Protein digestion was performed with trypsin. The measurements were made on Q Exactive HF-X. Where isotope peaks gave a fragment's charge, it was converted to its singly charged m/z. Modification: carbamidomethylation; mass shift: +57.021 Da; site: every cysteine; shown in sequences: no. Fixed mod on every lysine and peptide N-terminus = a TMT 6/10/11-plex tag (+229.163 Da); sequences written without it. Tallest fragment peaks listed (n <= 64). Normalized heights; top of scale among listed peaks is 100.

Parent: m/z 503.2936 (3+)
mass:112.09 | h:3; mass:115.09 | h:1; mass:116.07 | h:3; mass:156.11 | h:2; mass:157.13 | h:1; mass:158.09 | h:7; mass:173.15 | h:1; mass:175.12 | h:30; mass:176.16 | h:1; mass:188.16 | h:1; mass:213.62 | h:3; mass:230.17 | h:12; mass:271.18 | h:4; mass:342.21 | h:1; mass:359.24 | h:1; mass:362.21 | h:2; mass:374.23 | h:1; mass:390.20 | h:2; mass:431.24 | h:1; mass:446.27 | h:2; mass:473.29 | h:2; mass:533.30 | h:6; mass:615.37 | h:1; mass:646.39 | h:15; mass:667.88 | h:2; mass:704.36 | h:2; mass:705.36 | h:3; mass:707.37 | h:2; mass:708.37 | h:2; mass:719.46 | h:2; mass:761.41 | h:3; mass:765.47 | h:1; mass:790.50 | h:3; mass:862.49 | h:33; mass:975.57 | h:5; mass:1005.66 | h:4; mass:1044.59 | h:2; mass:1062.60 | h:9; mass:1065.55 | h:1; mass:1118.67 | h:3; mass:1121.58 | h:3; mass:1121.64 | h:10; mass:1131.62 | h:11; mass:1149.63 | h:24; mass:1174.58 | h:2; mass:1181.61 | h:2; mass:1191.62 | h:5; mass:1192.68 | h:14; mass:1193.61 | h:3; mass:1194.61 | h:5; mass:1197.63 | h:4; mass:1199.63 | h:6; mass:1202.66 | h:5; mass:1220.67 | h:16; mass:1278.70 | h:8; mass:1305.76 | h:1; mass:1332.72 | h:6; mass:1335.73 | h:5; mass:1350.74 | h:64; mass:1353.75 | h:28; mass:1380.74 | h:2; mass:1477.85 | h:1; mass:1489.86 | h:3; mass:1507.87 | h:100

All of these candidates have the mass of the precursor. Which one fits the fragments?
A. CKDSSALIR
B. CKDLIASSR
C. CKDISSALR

Answer: C
Counting the matched b and y ions gives 8 for A, 9 for B and 14 for C.

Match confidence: firm
What each peak is: {"112.09": "imm(R-NH3)", "158.09": "y1-NH3", "175.12": "y1", "230.17": "intact tag", "271.18": "y2-NH3", "342.21": "y3-NH3", "359.24": "y3", "362.21": "a1", "374.23": "b2 2+", "390.20": "b1", "446.27": "y4", "533.30": "y5", "646.39": "y6", "719.46": "a2", "761.41": "y7", "862.49": "b3", "975.57": "b4", "1044.59": "b5-H2O", "1062.60": "b5", "1118.67": "y8", "1121.64": "a6", "1131.62": "b6-H2O", "1149.63": "b6", "1192.68": "a7", "1202.66": "b7-H2O", "1220.67": "b7", "1507.87": "precursor"}